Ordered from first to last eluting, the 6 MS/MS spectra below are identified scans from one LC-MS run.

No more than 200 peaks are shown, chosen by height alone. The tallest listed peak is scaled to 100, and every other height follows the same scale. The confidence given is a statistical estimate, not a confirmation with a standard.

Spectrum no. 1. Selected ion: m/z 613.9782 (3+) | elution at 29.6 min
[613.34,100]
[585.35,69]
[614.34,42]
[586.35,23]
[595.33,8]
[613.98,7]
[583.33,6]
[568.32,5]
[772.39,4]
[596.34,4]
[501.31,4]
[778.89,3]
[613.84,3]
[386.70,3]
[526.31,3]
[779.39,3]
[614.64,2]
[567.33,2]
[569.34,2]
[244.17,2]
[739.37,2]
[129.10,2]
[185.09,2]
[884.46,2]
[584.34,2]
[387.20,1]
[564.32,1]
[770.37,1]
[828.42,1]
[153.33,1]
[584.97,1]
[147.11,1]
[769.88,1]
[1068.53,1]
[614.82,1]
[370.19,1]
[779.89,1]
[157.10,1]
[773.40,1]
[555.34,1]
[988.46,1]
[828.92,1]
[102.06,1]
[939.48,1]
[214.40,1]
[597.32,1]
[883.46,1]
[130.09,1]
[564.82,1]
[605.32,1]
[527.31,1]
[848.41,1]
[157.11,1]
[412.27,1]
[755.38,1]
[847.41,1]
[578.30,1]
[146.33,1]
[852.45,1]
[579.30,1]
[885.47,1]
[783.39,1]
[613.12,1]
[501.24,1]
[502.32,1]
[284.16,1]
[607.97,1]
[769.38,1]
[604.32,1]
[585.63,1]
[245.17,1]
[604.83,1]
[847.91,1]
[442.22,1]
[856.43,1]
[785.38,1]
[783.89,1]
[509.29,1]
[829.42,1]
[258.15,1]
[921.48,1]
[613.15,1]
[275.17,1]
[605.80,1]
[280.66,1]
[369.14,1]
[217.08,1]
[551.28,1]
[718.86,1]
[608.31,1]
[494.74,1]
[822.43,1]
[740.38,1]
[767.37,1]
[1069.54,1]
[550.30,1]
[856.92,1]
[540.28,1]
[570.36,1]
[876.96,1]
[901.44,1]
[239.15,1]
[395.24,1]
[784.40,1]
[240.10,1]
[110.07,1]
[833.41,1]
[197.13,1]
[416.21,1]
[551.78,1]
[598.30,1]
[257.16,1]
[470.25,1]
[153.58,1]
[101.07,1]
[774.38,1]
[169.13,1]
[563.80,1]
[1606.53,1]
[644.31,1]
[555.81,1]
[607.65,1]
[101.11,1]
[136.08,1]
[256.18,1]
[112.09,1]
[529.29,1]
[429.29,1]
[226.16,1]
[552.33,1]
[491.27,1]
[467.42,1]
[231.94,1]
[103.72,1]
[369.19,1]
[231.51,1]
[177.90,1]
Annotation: 147.11 y1+ +K, 275.17 y2+ +Q, 280.66 y4++ +RE, 772.39 y6+ +PD, 386.70 y6++, 901.44 y7+ +E, 988.46 y8+ +S, 494.74 y8++, 551.28 y9++ +I, 778.89 y13++, 828.42 y14++ +V, 185.09 b2+ +SP, 284.16 b3+ +V, 739.37 b7+, 370.19 b7++, 852.45 b8+ +I, 939.48 b9+ +S, 470.25 b9++, 1068.53 b10+ +E, 718.86 b13++ +PDR, 783.39 b14++ +E, 847.41 b15++ +Q, 129.10 y1-H2O+, 130.09 y1-NH3+, 257.16 y2-H2O+, 258.15 y2-NH3+, 755.38 y6-NH3+, 442.22 y7-H2O++, 769.88 y13-H2O++, 770.37 y13-NH3++, 921.48 b9-H2O+, 774.38 b14-H2O++, 157.10 a2+, 607.97 p-H2O+++, 613.98 p+++, 101.07 immonium Q, 101.11 immonium K, 102.06 immonium E, 112.09 immonium R-NH3, 387.20 y6++ iso1, 608.31 p-H2O+++ iso1, 740.38 b7+ iso1, 773.40 y6+ iso1, 779.39 y13++ iso1, 779.89 y13++ iso2, 783.89 b14++ iso1, 784.40 b14++ iso2, 828.92 y14++ iso1, 829.42 y14++ iso2, 847.91 b15++ iso1, 1069.54 b10+ iso1
Rank 1: SPVPRSDISEPDREQK, 90%
Precursor mass error: +0.3 ppm
Taxon: Mus musculus
Measured neutral mass: 1838.913 Da
Order not shown by the fragments: S1-P2, P4-D7, P11-D12

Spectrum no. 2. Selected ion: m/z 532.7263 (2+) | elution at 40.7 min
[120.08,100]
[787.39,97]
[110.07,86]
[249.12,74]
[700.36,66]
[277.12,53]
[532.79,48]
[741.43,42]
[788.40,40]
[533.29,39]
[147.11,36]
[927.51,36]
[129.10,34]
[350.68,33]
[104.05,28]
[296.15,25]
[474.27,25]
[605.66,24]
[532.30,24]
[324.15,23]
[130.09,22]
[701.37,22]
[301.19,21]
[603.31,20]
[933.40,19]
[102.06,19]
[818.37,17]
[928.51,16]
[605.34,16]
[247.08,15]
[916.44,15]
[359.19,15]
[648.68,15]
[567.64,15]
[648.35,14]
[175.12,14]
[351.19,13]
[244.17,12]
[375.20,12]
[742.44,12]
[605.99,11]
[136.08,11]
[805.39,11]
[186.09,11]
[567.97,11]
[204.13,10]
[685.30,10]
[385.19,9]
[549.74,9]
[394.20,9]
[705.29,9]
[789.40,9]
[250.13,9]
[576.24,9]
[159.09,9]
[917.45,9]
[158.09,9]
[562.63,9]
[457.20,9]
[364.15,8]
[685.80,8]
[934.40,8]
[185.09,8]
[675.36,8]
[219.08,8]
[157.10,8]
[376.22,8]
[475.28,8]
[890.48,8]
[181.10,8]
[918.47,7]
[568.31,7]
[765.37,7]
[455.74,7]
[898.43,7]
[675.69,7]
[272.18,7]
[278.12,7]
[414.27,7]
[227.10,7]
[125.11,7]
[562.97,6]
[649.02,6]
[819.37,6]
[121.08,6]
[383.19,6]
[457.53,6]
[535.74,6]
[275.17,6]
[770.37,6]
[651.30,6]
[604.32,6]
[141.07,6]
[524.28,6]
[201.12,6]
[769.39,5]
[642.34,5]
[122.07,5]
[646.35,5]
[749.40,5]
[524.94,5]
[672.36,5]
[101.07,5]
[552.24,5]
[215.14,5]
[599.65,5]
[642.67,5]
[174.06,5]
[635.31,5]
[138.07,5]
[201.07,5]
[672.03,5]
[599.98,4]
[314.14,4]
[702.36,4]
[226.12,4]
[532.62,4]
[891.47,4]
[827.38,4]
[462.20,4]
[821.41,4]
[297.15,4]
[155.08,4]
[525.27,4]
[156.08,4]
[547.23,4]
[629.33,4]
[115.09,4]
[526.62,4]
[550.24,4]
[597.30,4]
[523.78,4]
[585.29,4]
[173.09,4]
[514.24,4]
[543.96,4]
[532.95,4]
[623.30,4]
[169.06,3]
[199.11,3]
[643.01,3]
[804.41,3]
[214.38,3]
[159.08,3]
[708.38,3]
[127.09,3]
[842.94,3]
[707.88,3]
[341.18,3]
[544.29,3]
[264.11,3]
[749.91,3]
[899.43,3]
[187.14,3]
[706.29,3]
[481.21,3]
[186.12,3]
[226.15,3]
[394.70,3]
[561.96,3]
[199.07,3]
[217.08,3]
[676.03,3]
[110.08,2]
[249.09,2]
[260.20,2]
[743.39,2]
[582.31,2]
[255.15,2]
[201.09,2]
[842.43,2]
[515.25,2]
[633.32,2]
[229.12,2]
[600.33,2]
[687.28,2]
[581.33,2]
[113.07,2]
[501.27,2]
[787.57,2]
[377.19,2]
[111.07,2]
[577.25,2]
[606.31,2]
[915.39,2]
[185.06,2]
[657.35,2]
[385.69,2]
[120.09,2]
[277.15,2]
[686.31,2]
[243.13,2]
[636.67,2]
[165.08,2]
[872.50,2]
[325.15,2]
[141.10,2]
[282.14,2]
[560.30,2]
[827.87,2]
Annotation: 147.11 y1+ +K, 359.19 y3+ +PD, 462.20 y4+ +C, 576.24 y5+ +N, 705.29 y6+ +E, 818.37 y7+ +L, 933.40 y8+ +D, 247.08 b2+ +MD, 129.10 y1-H2O+, 130.09 y1-NH3+, 341.18 y3-H2O+, 687.28 y6-H2O+, 915.39 y8-H2O+, 219.08 a2+, 102.06 immonium E, 104.05 immonium M, 577.25 y5+ iso1, 706.29 y6+ iso1, 819.37 y7+ iso1, 934.40 y8+ iso1
Rank 1: MDLENCPDK, 90%
Precursor mass error: +6.2 ppm
Taxon: Mus musculus
Measured neutral mass: 1063.438 Da
Order not shown by the fragments: P7-D8
Probably co-isolated: FESPEVAER, 2+, precursor 532.26. Ions: 175.12 y1+, 277.12 b2+, 364.15 b3+, 375.20 y3+, 474.27 y4+, 603.31 y5+, 700.36 y6+, 787.39 y7+, 916.44 y8+

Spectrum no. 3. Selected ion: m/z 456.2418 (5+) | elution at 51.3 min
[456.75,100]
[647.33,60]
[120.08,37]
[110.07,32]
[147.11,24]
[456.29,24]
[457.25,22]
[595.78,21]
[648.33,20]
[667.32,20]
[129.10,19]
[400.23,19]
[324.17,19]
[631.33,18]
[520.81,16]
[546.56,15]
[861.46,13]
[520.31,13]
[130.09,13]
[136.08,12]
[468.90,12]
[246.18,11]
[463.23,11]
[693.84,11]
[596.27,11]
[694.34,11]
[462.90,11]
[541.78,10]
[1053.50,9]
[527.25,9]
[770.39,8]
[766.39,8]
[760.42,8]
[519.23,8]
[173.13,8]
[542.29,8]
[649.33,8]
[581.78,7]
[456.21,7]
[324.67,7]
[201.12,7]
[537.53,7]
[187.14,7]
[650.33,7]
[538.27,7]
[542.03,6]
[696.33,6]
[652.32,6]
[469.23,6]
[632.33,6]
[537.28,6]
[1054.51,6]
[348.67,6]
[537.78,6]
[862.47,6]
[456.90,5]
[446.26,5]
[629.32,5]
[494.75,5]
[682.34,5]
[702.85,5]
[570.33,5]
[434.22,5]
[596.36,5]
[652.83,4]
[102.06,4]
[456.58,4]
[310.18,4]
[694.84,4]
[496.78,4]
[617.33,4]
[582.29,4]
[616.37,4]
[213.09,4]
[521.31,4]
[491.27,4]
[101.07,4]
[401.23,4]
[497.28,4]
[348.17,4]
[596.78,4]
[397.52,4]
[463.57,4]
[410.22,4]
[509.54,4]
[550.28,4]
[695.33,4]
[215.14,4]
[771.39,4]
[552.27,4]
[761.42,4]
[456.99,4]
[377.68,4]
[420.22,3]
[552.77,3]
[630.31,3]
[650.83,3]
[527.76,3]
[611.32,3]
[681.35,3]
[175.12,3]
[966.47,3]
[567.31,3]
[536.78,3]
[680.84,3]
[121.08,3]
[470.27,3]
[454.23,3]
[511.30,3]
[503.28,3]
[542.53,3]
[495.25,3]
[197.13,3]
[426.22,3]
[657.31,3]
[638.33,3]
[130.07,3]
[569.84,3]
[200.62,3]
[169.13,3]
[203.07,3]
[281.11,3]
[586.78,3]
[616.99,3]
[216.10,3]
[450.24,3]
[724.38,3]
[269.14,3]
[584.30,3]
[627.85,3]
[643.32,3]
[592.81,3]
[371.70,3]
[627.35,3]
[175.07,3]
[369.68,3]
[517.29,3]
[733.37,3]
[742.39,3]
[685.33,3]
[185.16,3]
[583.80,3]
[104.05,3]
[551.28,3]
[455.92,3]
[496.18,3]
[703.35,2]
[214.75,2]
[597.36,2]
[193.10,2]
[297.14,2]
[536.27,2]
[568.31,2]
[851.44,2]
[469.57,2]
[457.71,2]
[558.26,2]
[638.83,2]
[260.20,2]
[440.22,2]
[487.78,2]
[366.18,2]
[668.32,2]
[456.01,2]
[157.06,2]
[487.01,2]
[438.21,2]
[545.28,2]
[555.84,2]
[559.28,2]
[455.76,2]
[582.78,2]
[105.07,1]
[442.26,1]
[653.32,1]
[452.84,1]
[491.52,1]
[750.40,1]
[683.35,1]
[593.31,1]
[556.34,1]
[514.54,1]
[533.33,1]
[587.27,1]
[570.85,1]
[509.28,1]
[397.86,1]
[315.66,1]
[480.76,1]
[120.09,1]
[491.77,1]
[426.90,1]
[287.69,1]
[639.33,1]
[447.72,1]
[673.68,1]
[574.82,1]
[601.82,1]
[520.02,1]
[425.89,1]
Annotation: 147.11 y1+ +K, 550.28 y5+, 647.33 y6+ +P, 324.17 y6++, 760.42 y7+ +I, 861.46 y8+ +T, 487.78 y9++ +L, 616.99 y16+++, 201.12 b2+ +IS, 851.44 b7+, 426.22 b7++, 652.32 b11++, 129.10 y1-H2O+, 130.09 y1-NH3+, 629.32 y6-H2O+, 315.66 y6-NH3++, 643.32 b11-H2O++, 173.13 a2+, 366.18 internal DLH, 102.06 immonium E, 110.07 immonium H, 324.67 y6++ iso1, 551.28 y5+ iso1, 617.33 y16+++ iso1, 648.33 y6+ iso1, 649.33 y6+ iso2, 650.33 y6+ iso3, 652.83 b11++ iso1, 761.42 y7+ iso1, 862.47 y8+ iso1
Rank 1: ISDLHRESIDHLTIPSRCGK, 90%
Precursor mass error: +1.3 ppm
Taxon: Mus musculus
Measured neutral mass: 2276.173 Da
Order not shown by the fragments: I1-S2, D3-L4, H5-E7, S8-H11, S16-G19

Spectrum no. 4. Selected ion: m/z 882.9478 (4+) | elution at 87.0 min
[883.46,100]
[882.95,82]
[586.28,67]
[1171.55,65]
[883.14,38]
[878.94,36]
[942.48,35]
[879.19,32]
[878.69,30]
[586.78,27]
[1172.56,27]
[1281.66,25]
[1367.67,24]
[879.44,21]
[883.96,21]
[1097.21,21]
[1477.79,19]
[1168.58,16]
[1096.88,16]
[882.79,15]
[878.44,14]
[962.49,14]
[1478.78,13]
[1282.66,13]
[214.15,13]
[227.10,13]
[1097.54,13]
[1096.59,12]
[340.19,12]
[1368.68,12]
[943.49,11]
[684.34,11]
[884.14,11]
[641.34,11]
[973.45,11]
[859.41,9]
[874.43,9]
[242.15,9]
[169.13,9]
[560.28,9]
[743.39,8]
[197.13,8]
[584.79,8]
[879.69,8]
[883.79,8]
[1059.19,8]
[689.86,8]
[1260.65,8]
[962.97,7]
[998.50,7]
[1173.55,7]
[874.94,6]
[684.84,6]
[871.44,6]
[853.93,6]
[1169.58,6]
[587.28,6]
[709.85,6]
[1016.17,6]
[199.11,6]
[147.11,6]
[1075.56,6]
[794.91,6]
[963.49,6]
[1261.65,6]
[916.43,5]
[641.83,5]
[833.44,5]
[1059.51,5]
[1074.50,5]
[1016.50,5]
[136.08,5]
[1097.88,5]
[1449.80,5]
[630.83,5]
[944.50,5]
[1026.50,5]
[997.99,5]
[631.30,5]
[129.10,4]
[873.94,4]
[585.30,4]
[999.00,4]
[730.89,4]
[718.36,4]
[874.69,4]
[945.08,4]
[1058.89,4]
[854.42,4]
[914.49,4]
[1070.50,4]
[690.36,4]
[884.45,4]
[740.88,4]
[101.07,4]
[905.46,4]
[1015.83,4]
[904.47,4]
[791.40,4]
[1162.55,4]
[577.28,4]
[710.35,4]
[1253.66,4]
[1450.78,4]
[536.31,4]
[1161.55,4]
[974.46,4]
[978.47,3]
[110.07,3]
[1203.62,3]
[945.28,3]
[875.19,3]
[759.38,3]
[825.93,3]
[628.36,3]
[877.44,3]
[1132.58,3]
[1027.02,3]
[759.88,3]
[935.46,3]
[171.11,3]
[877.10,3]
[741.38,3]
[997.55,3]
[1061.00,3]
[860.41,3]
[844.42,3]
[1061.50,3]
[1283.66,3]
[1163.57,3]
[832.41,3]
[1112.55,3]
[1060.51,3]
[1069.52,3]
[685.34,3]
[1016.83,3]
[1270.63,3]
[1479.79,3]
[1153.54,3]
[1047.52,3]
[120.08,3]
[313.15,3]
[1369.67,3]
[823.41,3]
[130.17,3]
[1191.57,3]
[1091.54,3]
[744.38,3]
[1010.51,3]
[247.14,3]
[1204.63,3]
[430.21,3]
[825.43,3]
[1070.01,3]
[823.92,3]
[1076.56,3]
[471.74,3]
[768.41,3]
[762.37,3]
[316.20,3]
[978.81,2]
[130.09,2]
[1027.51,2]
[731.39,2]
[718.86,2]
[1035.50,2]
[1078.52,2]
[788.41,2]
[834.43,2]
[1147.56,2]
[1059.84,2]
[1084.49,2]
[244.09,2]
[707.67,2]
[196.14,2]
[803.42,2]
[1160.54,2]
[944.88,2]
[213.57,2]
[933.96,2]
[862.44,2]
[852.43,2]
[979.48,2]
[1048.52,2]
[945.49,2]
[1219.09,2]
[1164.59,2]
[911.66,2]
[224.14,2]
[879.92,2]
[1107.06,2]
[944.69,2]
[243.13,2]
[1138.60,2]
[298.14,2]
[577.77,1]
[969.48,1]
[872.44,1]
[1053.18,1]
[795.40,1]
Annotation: 147.11 y1+ +K, 316.20 y5++, 833.44 y7+ +SD, 962.49 y8+ +E, 1075.56 y9+ +L, 1203.62 y10+ +Q, 1260.65 y11+ +G, 630.83 y11++, 730.89 y13++ +SI, 788.41 y14++ +D, 852.43 y15++ +Q, 933.96 y16++ +Y, 997.99 y18++ +AG, 1047.52 y19++ +V, 1147.56 y21++ +AE, 1015.83 y27+++, 242.15 b2+ +QI, 718.36 b12++, 803.42 b14++ +VA, 1078.52 b19++, 129.10 y1-H2O+, 130.09 y1-NH3+, 224.14 b2-H2O+, 709.85 b12-NH3++, 759.38 b13-NH3++, 794.91 b14-NH3++, 823.41 b15-NH3++, 904.47 b16-H2O++, 1026.50 b18-NH3++, 1069.52 b19-H2O++, 1219.09 b22-NH3++, 101.07 a1+, 214.15 a2+, 878.44 p-H2O++++, 878.69 p-NH3++++, 110.07 immonium H, 136.08 immonium Y, 710.35 b12-NH3++ iso1, 718.86 b12++ iso1, 759.88 b13-NH3++ iso1, 795.40 b14-NH3++ iso1, 823.92 b15-NH3++ iso1, 878.94 p-NH3++++ iso1, 879.19 p-NH3++++ iso2, 879.44 p-NH3++++ iso3, 963.49 y8+ iso1, 998.50 y18++ iso1, 999.00 y18++ iso2, 1016.17 y27+++ iso1, 1076.56 y9+ iso1, 1204.63 y10+ iso1, 1261.65 y11+ iso1
Rank 1: QILELEERHSAEVAGYQDSIGQLESDLRNTK, 90%
Precursor mass error: +3.6 ppm
Taxon: Mus musculus
Measured neutral mass: 3527.762 Da
Order not shown by the fragments: Q1-I2, L3-E4, L5-S10, A11-E12, S25-D26, L27-T30

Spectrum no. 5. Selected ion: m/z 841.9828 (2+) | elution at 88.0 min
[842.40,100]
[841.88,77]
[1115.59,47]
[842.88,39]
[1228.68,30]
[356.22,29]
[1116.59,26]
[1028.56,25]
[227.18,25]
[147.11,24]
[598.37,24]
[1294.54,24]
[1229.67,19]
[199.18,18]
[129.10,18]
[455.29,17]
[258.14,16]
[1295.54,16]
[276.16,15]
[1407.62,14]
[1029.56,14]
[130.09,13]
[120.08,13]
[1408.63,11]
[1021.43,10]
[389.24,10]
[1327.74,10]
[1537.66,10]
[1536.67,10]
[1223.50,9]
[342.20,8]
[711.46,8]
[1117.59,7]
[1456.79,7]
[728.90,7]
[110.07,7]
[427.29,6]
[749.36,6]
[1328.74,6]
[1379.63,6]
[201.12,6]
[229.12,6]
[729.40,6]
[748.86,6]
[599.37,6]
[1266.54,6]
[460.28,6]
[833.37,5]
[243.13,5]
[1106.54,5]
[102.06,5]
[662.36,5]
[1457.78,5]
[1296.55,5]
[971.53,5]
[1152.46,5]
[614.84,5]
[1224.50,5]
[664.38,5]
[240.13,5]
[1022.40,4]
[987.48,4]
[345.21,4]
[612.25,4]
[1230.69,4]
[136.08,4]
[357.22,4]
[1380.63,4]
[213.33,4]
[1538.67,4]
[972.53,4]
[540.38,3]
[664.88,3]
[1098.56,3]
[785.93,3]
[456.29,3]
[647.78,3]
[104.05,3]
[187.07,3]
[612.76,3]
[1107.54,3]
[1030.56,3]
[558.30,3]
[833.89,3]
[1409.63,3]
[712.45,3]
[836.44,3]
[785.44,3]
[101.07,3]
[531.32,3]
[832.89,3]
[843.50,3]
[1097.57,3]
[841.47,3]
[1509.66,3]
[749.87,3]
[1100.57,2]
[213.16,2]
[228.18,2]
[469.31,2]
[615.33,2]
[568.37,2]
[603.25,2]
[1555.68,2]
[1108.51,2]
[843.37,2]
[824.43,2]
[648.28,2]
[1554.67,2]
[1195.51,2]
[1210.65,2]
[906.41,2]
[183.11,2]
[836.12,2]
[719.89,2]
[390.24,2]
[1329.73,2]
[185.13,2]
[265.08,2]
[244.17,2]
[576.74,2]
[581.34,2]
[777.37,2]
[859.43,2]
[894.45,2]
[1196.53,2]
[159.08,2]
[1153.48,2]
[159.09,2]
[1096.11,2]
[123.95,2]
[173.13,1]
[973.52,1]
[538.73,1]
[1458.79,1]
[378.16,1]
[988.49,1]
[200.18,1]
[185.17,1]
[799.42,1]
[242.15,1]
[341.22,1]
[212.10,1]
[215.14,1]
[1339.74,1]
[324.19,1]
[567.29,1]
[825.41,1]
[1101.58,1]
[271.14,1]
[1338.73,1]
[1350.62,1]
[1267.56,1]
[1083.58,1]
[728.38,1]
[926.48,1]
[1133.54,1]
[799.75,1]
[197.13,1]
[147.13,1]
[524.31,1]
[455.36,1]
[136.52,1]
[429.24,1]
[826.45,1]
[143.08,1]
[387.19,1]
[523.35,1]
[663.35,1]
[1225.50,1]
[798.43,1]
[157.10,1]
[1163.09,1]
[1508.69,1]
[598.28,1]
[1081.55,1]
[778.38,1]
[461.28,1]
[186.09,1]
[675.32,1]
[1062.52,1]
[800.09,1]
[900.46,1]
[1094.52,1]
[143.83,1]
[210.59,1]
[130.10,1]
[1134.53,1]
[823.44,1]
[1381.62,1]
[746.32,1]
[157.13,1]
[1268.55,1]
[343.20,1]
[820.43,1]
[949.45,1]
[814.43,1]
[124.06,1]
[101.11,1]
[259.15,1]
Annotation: 147.11 y1+ +K, 345.21 y3+ +PT, 598.37 y5+ +PR, 711.46 y6+ +L, 971.53 y8+ +EM, 1028.56 y9+ +G, 1115.59 y10+ +S, 558.30 y10++, 1228.68 y11+ +L, 614.84 y11++, 1327.74 y12+ +V, 664.38 y12++, 1456.79 y13+ +E, 728.90 y13++, 785.44 y14++ +L, 227.18 b2+ +LL, 356.22 b3+ +E, 455.29 b4+ +V, 568.37 b5+ +L, 129.10 y1-H2O+, 130.09 y1-NH3+, 581.34 y5-NH3+, 1098.56 y10-NH3+, 1210.65 y11-H2O+, 719.89 y13-H2O++, 199.18 a2+, 427.29 a4+, 540.38 a5+, 159.08 internal GE-CO, 173.13 internal LS-CO, 183.11 internal LS-H2O, 185.17 internal VL-CO, 187.07 internal GE, 201.12 internal LS, 213.16 internal VL, 215.14 internal LE-CO, 229.12 internal EV, 240.13 internal LSG-H2O, 243.13 internal LE, 258.14 internal LSG, 324.19 internal LEV-H2O, 342.20 internal LEV, 387.19 internal LSGE, 101.11 immonium K, 102.06 immonium E, 104.05 immonium M, 200.18 a2+ iso1, 228.18 b2+ iso1, 259.15 internal LSG iso1, 343.20 internal LEV iso1, 357.22 b3+ iso1, 456.29 b4+ iso1, 599.37 y5+ iso1, 664.88 y12++ iso1, 729.40 y13++ iso1, 972.53 y8+ iso1, 1029.56 y9+ iso1, 1030.56 y9+ iso2, 1116.59 y10+ iso1, 1117.59 y10+ iso2, 1229.67 y11+ iso1, 1230.69 y11+ iso2, 1328.74 y12+ iso1, 1457.78 y13+ iso1, 1458.79 y13+ iso2
Rank 1: LLEVLSGEMLPRPTK, 99%
Precursor mass error: +4.4 ppm
Taxon: Mus musculus
Measured neutral mass: 1681.951 Da
Order not shown by the fragments: E8-M9, P11-R12, P13-T14

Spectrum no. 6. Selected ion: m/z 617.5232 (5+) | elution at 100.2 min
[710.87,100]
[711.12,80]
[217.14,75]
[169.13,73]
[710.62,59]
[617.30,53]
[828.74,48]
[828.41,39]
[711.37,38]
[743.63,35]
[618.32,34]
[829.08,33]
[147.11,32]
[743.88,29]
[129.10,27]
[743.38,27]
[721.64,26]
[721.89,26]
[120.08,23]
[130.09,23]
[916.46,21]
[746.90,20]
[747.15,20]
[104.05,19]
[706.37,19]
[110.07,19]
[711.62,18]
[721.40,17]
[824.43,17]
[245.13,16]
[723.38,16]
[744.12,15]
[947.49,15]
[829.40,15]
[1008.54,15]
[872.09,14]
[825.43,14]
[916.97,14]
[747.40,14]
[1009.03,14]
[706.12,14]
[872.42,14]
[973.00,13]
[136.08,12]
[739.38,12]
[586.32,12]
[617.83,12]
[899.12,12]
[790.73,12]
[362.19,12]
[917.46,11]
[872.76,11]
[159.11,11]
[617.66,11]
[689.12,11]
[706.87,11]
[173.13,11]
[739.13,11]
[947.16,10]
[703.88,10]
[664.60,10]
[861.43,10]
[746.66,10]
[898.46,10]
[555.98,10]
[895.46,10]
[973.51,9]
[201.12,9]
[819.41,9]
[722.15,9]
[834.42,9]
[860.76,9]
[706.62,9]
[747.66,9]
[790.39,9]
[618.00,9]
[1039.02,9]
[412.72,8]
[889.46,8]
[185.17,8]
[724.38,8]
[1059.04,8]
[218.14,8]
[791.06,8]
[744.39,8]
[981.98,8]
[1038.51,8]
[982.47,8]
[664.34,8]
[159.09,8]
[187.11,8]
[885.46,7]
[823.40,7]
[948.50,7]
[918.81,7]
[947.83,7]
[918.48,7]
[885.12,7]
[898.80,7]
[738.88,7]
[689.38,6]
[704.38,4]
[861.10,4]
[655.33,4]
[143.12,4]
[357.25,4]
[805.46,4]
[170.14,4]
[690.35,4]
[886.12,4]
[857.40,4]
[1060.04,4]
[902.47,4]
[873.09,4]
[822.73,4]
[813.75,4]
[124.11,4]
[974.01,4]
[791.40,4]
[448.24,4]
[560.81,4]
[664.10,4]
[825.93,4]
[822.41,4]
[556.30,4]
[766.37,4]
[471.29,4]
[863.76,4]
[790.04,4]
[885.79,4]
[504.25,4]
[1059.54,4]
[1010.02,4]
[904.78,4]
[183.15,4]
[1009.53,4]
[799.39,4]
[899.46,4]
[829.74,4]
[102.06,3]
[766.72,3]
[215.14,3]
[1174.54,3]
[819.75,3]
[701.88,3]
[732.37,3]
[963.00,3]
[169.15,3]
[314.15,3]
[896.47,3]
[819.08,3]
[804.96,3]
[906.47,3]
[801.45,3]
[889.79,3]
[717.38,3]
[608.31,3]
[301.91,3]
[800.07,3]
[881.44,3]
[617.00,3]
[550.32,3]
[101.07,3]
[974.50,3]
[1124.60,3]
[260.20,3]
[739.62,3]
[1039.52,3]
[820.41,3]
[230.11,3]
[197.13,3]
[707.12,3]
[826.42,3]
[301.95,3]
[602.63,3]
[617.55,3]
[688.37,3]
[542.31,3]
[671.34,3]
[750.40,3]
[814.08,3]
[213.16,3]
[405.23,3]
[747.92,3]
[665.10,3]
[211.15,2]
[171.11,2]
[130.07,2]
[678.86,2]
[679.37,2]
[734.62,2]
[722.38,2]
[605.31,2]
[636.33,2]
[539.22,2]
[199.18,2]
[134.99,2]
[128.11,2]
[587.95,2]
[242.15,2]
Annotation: 147.11 y1+ +K, 260.20 y2+ +L, 357.25 y3+ +P, 471.29 y4+ +N, 586.32 y5+ +D, 723.38 y6+ +H, 362.19 y6++, 824.43 y7+ +T, 412.72 y7++, 895.46 y8+ +A, 448.24 y8++, 1008.54 y9+ +L, 555.98 y15+++, 963.00 y18++ +GSD, 671.34 y19+++ +S, 690.35 y20+++ +G, 885.12 y24+++, 947.16 y26+++ +SV, 245.13 b2+ +IM, 1038.51 b19++, 129.10 y1-H2O+, 130.09 y1-NH3+, 717.38 y13-H2O++, 314.15 b3-H2O+, 217.14 a2+, 102.06 immonium E, 104.05 immonium M, 110.07 immonium H, 159.09 immonium W, 218.14 a2+ iso1, 724.38 y6+ iso1, 825.43 y7+ iso1, 885.46 y24+++ iso1, 885.79 y24+++ iso2, 886.12 y24+++ iso3, 896.47 y8+ iso1, 1039.02 b19++ iso1, 1039.52 b19++ iso2
Rank 1: IMSVIREWGSGSDTLRCLALATHDNPLK, 90%
Precursor mass error: +3.4 ppm
Taxon: Mus musculus
Measured neutral mass: 3082.580 Da
Order not shown by the fragments: I1-M2, S3-V4, I5-W8, G11-D13, T14-A19

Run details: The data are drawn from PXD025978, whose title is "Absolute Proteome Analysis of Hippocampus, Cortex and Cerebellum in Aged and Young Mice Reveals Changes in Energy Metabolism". Origin (species): Mus musculus. Label-free total protein approach proteomics comparing young (1 month) and aged (22 month) mouse brains. Hippocampus, frontal cortex and cerebellum from five animals per age group were analysed to assess age-related changes in energy metabolism and neurotransmission proteins. Sample details: strain: C57BL/10J; extract: SDS lysate, MED FASP LysC and trypsin digest. Digestion enzyme: trypsin. Note that the data were acquired on Q Exactive HF with HCD fragmentation.